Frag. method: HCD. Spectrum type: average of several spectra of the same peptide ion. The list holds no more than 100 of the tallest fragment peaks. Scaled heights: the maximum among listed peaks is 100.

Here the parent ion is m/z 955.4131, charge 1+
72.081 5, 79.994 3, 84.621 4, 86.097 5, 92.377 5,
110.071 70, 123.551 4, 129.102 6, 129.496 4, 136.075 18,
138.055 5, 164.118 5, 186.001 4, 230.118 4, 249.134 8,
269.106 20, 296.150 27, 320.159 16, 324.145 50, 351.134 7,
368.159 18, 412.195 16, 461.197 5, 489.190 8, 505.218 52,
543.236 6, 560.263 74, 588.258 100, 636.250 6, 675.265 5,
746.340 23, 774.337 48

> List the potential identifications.
VGYMHWY [secure]

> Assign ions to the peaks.
imm. V: 72.081
imm. H: 110.071
a2+: 129.102
imm. Y: 136.075
int MH: 269.106
int HW-CO: 296.150
b3+: 320.159
int HW: 324.145
y2+: 368.159
int GYMH: 489.190
y3+: 505.218
a5+: 560.263
b5+: 588.258
a6+: 746.340
b6+: 774.337

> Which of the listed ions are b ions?
b3, b5 and b6.

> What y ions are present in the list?
y2 and y3.

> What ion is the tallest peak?
m/z 588.258 is identified as b5+, representing the first 5 residues (VGYMH), charge 1+.